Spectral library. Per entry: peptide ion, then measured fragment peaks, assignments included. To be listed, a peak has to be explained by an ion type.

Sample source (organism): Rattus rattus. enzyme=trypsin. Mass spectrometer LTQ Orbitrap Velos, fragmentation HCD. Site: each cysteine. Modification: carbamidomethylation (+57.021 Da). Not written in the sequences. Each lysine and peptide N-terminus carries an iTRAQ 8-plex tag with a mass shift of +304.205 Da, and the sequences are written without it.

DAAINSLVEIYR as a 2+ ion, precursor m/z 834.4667
136.0757|0.54 (imm. Y);
158.0924|0.23 (y1-NH3);
173.1286|0.10 (int SL-CO);
175.1191|0.60 (y1);
184.0717|0.10 (int NS-H2O);
201.1237|0.20 (int SL);
202.0822|0.24 (int NS);
213.1598|0.09 (int LV);
228.1342|0.17 (int IN);
229.1184|0.18 (int VE);
297.1559|0.26 (int INS-H2O);
315.1664|0.35 (int INS);
321.1559|0.25 (y2-NH3);
338.1816|0.12 (y2);
420.2370|1.00 (b1);
451.2671|0.12 (y3);
463.2786|0.09 (a2);
491.2735|0.38 (b2);
534.3149|0.10 (a3);
562.3107|0.49 (b3);
675.3952|0.14 (b4)
Confidence: very strong, 99%

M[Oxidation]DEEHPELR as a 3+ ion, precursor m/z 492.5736
102.0546|0.17 (imm. E);
110.0709|1.00 (imm. H);
158.0917|0.12 (y1-NH3);
175.1184|0.34 (y1);
199.1069|0.09 (int PE-CO);
227.1018|0.20 (int PE);
271.1754|0.09 (y2-NH3);
288.2019|0.51 (y2);
340.1849|0.06 (int PEL);
417.2442|0.10 (y3);
452.2451|0.05 (b1);
497.2689|0.09 (y4-NH3);
503.2710|0.35 (b2-CH4SO);
514.2963|0.68 (y4);
567.2686|0.07 (b2);
632.3140|0.16 (b3-CH4SO);
651.3546|0.09 (y5);
761.3542|0.10 (b4-CH4SO)
Confidence: very strong, 99%

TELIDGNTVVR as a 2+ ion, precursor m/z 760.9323
112.0870|0.10 (imm. R-NH3);
158.0925|0.30 (y1-NH3);
175.1191|1.00 (y1);
255.1090|0.34 (int GNT-H2O);
257.1610|0.27 (y2-NH3);
273.1195|0.33 (int GNT);
274.1873|0.13 (y2);
287.0963|0.14 (int DGN);
388.1464|0.21 (int DGNT);
406.2575|0.10 (b1);
535.2996|0.30 (b2);
645.3688|0.40 (y6);
648.3842|0.15 (b3)
Confidence: very strong, 99%

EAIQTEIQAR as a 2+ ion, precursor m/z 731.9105
101.0710|0.47 (imm. Q);
102.0550|0.34 (imm. E);
112.0870|0.20 (imm. R-NH3);
158.0924|0.49 (y1-NH3);
175.1191|0.95 (y1);
229.1297|0.16 (y2-NH3);
246.1559|0.17 (y2);
313.1879|0.15 (int AIQ);
434.2524|1.00 (b1);
487.2985|0.24 (y4);
505.2888|0.67 (b2);
618.3734|0.17 (b3)
Confidence: very strong, 99%